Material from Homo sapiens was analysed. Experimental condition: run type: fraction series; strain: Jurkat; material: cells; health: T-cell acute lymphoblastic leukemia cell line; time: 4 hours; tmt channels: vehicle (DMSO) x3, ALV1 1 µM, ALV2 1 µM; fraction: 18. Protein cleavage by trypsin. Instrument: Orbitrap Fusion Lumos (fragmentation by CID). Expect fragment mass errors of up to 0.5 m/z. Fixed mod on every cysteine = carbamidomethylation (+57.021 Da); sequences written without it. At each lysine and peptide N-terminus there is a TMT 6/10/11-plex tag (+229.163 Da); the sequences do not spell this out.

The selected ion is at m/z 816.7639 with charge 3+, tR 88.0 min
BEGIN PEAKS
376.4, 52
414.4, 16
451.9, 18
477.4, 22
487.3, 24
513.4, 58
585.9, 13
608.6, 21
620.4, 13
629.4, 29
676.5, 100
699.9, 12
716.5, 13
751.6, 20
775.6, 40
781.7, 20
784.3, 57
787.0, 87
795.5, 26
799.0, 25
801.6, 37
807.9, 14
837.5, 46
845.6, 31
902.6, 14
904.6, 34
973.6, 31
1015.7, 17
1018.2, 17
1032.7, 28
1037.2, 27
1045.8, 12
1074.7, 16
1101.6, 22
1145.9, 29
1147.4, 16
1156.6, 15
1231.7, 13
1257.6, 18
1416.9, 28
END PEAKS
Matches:
1) AIGSASEGAQS[+27.9949]SLQEVYHK (prob. 55%)
2) AIGSASEGAQSS[+27.9949]LQEVYHK (prob. 35%)
From protein: Proteasome subunit alpha type-5 (PSMA5, P28066); Residues: 169-187; Precursor neutral mass: 2447.270 Da
What each peak is (best match): y1 = 376.4; b2 = 414.4; b8^2 = 451.9; b9^2 = 487.3; y2 = 513.4; b5 = 629.4; y3 = 676.5; b13-18^2 = 699.9; b6 = 716.5; y4 = 775.6; b15^2 = 837.5; b7 = 845.6; b8 = 902.6; y5 = 904.6; b9 = 973.6; y6-17 = 1015.7; y17^2 = 1018.2; y6 = 1032.7; b18^2 = 1037.2; y18^2 = 1074.7; b10 = 1101.6; y7 = 1145.9; b13 = 1416.9